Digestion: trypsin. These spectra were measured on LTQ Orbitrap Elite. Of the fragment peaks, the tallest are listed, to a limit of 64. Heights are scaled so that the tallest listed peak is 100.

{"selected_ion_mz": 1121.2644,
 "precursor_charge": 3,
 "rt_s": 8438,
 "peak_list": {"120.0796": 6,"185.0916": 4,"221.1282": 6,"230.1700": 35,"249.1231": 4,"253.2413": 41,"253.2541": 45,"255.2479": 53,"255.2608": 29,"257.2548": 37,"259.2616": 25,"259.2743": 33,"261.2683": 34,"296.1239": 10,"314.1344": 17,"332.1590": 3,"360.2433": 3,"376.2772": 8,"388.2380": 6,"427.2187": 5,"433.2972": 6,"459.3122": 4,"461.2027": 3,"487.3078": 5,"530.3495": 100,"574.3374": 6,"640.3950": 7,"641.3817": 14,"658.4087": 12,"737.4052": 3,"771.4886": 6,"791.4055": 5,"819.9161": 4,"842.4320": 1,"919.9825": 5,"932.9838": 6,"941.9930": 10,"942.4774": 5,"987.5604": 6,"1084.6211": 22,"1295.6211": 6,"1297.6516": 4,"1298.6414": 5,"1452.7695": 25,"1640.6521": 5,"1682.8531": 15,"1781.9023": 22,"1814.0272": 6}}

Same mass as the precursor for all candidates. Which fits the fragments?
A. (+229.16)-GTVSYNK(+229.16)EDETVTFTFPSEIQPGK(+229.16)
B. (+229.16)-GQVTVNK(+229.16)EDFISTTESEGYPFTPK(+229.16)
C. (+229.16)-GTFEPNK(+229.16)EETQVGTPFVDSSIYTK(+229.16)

A, sequence (+229.16)-GTVSYNK(+229.16)EDETVTFTFPSEIQPGK(+229.16). The b and y ions that match come to 16 for A, 1 for B and 3 for C.

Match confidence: 99%
Interpreted peaks: y3+ = 530.3495, tag ion = 230.1700, b9+ = 1452.7695, b12+ = 1781.9023, y8+ = 1084.6211, int(PSE) = 314.1344, b11+ = 1682.8531, y4-NH3+ = 641.3817, y4+ = 658.4087, b13++ = 941.9930, int(PSE-H2O) = 296.1239, y1+ = 376.2772, y4-H2O+ = 640.3950, b4+ = 574.3374, y5+ = 771.4886, int(TF-CO) = 221.1282, y2+ = 433.2972, b13-H2O++ = 932.9838, immonium F = 120.0796, y7+ = 987.5604, b2+ = 388.2380, b10++ = 791.4055, b3+ = 487.3078, int(PSEI) = 427.2187, a3+ = 459.3122, int(PS) = 185.0916, int(TF) = 249.1231, b5+ = 737.4052, a2+ = 360.2433, int(FPS) = 332.1590, int(FPSE) = 461.2027